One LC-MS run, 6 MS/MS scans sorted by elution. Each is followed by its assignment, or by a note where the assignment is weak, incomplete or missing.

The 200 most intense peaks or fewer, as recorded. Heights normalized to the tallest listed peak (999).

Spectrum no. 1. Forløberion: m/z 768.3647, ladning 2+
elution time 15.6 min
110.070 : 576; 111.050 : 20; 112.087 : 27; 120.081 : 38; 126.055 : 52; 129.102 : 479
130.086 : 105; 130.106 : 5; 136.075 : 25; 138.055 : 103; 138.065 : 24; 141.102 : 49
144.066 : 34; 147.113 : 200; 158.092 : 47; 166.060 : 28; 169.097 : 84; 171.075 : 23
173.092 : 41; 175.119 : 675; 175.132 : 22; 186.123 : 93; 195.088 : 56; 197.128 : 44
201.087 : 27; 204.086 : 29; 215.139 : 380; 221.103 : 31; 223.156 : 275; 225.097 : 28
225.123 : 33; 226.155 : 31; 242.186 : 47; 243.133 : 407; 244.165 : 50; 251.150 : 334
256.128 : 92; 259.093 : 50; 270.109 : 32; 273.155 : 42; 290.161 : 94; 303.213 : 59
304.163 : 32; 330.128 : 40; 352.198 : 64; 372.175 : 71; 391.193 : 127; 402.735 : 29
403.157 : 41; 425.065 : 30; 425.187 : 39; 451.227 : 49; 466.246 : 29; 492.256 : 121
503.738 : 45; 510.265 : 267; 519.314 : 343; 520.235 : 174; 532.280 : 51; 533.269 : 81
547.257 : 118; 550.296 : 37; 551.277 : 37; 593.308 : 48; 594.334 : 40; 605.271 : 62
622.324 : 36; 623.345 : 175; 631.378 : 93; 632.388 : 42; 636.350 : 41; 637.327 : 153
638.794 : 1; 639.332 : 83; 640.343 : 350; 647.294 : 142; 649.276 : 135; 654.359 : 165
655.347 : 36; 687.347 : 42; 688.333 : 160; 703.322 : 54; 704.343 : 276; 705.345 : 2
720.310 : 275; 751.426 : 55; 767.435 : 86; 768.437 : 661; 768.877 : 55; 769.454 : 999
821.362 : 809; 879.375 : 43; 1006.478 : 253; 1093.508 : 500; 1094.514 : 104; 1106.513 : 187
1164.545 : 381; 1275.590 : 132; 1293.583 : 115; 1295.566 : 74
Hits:
1) LEEASK(+57.02)TAEESER (prob. 0.90)
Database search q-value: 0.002
Measured neutral mass: 1534.715 Da
Stretches of unproven order: L1-E2
Interpreted peaks: 112.087: immonium R-17, 158.092: y1-17, 173.092: int TA, 175.119: y1, 201.087: int EA, 215.139: a2, 225.123: b2-18, 243.133: b2, 259.093: int EE, 273.155: int SK(+57.02), 304.163: y2, 330.128: int EEA, 372.175: b3, 391.193: y3, 503.738: y8^2, 520.235: y4, 547.257: y9^2, 647.294: y11^2, 649.276: y5, 720.310: y6, 821.362: y7, 1006.478: y8, 1093.508: y9, 1094.514: y9+i, 1164.545: y10, 1275.590: y11-18, 1293.583: y11

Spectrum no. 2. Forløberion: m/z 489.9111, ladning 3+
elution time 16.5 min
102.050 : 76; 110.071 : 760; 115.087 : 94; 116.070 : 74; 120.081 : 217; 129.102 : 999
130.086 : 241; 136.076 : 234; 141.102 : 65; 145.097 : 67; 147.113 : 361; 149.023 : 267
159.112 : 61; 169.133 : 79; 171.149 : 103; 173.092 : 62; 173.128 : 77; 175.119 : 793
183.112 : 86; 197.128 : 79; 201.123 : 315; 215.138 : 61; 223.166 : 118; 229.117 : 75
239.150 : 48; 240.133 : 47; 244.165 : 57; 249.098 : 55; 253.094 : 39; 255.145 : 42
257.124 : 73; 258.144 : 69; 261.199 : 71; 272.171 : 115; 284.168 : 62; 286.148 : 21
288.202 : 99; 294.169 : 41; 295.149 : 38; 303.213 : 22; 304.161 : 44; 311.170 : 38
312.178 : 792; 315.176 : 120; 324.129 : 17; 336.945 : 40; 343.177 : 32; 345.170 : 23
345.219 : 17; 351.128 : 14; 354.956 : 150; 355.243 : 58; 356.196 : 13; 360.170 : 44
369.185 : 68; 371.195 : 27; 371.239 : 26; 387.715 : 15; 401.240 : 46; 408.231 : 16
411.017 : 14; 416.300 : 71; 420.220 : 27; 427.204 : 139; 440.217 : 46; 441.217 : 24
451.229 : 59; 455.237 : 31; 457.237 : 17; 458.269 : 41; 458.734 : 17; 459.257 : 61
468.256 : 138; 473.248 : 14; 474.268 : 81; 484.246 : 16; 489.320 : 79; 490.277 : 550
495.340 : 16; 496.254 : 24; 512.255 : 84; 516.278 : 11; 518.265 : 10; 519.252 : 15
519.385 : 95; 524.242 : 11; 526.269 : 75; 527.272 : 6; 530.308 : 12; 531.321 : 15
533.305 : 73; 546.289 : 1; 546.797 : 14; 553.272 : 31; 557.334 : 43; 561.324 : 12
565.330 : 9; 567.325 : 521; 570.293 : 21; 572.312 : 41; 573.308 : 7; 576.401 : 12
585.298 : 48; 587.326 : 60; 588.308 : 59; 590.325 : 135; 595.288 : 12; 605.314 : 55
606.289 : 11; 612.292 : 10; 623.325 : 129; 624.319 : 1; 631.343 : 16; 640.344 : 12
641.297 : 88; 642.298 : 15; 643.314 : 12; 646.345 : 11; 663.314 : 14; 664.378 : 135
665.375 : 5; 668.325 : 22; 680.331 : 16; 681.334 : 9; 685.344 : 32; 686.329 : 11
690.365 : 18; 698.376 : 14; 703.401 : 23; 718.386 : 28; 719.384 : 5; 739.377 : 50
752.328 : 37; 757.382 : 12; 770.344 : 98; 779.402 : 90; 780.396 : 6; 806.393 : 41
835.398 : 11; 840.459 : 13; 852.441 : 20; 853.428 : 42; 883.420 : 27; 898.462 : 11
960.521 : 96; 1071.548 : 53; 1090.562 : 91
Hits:
1) KAQQ(+0.98)QIEEAEHR (prob. 0.60)
2) KAQ(+0.98)QQIEEAEHR (prob. 0.30)
The fragments leave the site open.
Measured neutral mass: 1466.711 Da
Interpreted peaks under the best match: 110.071: immonium H, 175.119: y1, 183.112: b2-17, 294.169: y2-18, 295.149: y2-17, 311.170: b3-17, 312.178: y2, 440.217: b4-17, 441.217: b4-17+i, 457.237: b4, 512.255: y4, 585.298: b5, 641.297: y5, 642.298: y5+i, 698.376: b6, 752.328: y6-18, 770.344: y6, 883.420: y7

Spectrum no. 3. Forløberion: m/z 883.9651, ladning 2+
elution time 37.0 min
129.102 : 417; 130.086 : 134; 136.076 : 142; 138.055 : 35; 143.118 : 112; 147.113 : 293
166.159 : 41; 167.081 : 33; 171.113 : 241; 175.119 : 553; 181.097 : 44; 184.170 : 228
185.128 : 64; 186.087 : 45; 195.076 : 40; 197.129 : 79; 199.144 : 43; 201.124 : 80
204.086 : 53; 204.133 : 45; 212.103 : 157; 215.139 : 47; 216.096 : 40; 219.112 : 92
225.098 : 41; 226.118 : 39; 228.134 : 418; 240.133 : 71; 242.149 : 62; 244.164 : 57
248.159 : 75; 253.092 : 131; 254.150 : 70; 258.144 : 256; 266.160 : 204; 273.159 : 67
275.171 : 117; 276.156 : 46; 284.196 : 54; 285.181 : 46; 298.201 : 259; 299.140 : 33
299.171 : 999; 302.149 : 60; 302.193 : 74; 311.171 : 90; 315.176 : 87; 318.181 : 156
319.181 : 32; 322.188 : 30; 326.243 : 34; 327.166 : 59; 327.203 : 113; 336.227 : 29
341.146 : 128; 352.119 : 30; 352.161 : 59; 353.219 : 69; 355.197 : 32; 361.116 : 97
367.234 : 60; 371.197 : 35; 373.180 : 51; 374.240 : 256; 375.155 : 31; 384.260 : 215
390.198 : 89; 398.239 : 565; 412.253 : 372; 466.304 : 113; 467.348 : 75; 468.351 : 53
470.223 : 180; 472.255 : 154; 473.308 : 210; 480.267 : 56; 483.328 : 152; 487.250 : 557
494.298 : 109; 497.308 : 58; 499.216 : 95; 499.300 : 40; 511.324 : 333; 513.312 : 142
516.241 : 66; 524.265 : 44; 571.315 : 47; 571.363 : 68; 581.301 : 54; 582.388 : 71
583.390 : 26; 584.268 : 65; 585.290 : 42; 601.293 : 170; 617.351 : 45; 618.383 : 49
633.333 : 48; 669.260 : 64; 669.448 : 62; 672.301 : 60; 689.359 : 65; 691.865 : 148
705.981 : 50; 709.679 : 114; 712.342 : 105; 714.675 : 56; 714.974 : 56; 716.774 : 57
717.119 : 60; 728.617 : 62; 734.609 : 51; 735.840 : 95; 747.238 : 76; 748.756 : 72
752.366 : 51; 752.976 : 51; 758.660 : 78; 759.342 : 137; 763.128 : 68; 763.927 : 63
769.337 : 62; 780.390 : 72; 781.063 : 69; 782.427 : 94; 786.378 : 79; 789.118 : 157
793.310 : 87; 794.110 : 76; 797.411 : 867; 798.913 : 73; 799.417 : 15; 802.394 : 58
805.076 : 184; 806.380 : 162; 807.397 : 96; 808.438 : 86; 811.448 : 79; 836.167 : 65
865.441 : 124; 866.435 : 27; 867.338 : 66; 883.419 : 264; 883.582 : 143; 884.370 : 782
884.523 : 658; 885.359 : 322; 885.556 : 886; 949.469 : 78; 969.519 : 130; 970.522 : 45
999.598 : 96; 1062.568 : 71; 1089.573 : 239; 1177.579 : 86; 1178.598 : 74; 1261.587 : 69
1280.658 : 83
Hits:
1) VAFATVDHKPVNPNEK via the M+1 peak (prob. 0.99)
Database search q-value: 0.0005
Measured neutral mass: 1765.916 Da (M+1 peak)
Stretches of unproven order: V1-A2, T5-D7, H8-K9, P10-V11
Interpreted peaks: 129.102: y1-18, 130.086: y1-17, 143.118: a2, 147.113: y1, 171.113: b2, 258.144: y2-18, 276.156: y2, 311.171: int PVN, 318.181: b3, 319.181: b3+i, 341.146: int PNE, 352.161: int VDH, 390.198: y3, 470.223: y4-17, 472.255: b5-18, 487.250: y4, 584.268: y5-17, 601.293: y5, 689.359: y12^2, 780.390: y7-17, 797.411: y7, 969.519: b9, 970.522: b9+i, 1062.568: y9

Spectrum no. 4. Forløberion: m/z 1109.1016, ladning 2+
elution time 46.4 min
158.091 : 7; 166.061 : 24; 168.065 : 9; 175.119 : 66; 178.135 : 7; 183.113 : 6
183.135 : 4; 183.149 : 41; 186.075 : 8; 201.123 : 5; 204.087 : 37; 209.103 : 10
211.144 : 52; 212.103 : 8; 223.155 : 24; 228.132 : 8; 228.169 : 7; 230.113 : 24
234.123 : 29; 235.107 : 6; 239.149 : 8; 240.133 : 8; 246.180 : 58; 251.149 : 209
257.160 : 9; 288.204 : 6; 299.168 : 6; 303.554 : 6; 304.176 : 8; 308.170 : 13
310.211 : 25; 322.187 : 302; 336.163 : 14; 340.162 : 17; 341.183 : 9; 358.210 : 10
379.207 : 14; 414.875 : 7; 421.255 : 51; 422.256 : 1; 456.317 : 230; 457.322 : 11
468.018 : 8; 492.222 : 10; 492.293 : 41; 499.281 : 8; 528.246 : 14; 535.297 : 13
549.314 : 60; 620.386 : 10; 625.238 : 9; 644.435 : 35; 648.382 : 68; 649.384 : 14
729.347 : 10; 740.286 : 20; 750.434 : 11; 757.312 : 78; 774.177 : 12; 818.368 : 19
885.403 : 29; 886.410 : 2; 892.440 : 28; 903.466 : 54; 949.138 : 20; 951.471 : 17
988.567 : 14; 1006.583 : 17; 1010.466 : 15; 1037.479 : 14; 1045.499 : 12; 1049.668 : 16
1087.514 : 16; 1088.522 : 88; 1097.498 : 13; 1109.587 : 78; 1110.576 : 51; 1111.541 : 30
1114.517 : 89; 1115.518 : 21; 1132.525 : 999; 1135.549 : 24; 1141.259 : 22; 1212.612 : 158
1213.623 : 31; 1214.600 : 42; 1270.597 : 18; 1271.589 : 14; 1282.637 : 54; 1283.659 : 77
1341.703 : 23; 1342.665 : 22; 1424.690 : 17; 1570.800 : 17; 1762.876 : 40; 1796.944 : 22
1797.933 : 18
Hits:
1) LHAVAGVTQKPNQSTNDPIVK (prob. 0.90)
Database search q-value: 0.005
Taxon: Schistosoma mansoni
Measured neutral mass: 2216.189 Da
Specificity: one end was not made by the enzyme
Stretches of unproven order: L1-H2, T8-K10, P11-D17, P18-I19, V20-K21
Interpreted peaks: 223.155: a2, 228.132: int VAG, 228.169: y2-18, 246.180: y2, 251.149: b2, 299.168: int AVAG, 304.176: b3-18, 308.170: int HAV, 310.211: int PIV, 322.187: b3, 340.162: int PNQ, 358.210: int TQK, 379.207: int HAVA, 421.255: b4, 422.256: b4+i, 456.317: y4, 457.322: y4+i, 492.293: b5, 549.314: b6, 620.386: a7, 648.382: b7, 649.384: b7+i, 1212.612: y11, 1213.623: y11+i, 1796.944: y17, 1797.933: y17+i

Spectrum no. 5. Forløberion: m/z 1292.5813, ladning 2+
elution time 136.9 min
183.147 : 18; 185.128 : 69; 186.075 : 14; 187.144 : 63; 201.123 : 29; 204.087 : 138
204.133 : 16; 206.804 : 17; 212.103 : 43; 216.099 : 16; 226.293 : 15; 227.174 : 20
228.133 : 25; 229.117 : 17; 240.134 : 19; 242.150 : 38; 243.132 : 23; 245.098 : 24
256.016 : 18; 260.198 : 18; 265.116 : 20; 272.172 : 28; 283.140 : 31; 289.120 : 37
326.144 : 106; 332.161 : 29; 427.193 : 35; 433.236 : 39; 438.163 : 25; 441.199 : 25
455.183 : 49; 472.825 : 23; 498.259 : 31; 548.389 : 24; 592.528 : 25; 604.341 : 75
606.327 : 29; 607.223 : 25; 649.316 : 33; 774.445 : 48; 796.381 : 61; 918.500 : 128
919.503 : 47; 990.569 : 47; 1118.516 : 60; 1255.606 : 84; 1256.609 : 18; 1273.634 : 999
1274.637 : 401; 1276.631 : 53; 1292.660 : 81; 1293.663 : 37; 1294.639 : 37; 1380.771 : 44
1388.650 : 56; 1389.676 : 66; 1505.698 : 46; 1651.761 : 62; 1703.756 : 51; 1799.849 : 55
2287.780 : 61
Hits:
1) AIM(+15.99)PNN(+0.98)EFFDDPEEGSGLGGTTLR (prob. 0.40)
2) AIM(+15.99)PN(+0.98)NEFFDDPEEGSGLGGTTLR (prob. 0.25)
3) AIM(+15.99)PNNEFFDDPEEGSGLGGTTLR via the M+1 peak (prob. 0.25)
The 1 Da shift has two readings: isotope or deamidation.
Measured neutral mass: 2583.148 Da
Interpreted peaks under the best match: 185.128: b2, 212.103: int PN, 216.099: int GGT, 228.133: int GLG, 332.161: b3, 604.341: y6, 774.445: y8, 918.500: y10, 919.503: y10+i, 1255.606: y13-18, 1256.609: y13-18+i, 1273.634: y13, 1274.637: y13+i, 1388.650: y14

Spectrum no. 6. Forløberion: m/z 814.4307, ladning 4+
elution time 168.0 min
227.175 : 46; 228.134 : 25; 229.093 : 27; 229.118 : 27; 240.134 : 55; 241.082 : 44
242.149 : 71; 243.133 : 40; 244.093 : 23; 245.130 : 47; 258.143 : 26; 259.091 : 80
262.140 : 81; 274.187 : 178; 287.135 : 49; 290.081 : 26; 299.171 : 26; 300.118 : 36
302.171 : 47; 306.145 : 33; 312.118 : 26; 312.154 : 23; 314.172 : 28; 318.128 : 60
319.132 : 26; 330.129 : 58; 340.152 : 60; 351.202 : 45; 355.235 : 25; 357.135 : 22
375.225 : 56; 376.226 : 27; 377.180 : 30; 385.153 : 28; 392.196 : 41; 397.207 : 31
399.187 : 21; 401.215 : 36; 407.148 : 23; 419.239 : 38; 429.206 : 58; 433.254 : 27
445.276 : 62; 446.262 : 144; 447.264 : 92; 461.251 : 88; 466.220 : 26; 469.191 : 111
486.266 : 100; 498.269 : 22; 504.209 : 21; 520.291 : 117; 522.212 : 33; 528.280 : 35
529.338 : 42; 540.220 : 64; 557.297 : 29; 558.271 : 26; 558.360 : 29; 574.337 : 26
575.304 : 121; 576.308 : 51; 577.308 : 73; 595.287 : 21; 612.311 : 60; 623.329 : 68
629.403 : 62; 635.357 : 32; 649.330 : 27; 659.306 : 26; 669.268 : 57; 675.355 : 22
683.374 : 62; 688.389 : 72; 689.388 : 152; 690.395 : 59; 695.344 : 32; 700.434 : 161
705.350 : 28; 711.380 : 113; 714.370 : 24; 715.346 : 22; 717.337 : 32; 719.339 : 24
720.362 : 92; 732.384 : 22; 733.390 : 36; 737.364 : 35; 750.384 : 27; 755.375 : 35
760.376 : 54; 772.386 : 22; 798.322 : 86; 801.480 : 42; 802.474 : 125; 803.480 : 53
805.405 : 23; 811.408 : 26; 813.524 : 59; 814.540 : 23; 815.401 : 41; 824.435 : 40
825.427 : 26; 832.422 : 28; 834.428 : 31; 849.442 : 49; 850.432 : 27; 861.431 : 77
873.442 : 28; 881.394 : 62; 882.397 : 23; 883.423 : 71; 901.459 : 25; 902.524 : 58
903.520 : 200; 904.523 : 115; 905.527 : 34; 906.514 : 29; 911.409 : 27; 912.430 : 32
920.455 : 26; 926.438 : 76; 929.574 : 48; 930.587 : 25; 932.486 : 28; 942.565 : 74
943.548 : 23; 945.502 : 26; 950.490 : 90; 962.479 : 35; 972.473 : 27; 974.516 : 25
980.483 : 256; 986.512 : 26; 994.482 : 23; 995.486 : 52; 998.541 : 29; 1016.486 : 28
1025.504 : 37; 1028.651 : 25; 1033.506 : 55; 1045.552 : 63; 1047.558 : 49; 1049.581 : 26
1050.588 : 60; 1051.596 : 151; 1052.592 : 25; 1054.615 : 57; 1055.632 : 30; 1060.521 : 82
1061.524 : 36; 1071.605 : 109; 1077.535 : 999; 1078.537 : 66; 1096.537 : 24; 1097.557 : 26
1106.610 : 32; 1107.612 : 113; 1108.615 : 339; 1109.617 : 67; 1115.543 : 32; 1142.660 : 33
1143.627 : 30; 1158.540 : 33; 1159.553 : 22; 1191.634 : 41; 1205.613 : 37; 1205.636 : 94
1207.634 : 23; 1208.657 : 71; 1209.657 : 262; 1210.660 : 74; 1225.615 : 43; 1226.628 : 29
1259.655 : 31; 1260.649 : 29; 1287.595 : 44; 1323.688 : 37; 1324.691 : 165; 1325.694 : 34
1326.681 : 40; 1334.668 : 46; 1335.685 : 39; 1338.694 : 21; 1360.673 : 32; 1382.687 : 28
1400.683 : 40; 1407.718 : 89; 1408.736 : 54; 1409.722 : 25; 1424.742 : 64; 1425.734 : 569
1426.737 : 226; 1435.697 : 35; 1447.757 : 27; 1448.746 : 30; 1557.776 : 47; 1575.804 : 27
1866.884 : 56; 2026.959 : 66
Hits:
1) AASQAVKPFFYQDILQLEKPPYAETPFR (prob. 0.90)
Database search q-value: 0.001
Taxon: Schistosoma mansoni
Measured neutral mass: 3253.694 Da
Specificity: one end was not made by the enzyme
Stretches of unproven order: A1-A5, K7-F10, Y11-Q12, D13-L15, P26-R28
Interpreted peaks: 287.135: int ASQ, 299.171: int QAV, 355.235: int ILQ, 392.196: int PFF, 399.187: int AETP, 401.215: a5, 419.239: y3, 429.206: b5, 486.266: int KPPY, 520.291: y4, 528.280: b6, 649.330: y5, 720.362: y6, 883.423: y7, 950.490: y16-17^2, 962.479: y8-18, 980.483: y8, 1047.558: b10, 1060.521: y9-17, 1061.524: y9-17+i, 1077.535: y9, 1078.537: y9+i, 1205.636: y10, 1259.655: b22-17^2, 1334.668: y11, 1338.694: b12, 1409.722: b25-18^2, 1435.697: b13-18, 1447.757: y12, 1557.776: y13-18, 1575.804: y13

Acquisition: The sample derives from Schistosoma mansoni. The sample: material: male head; time: adult, 45 days after mouse infection; sex: male. The enzyme used for digestion was trypsin.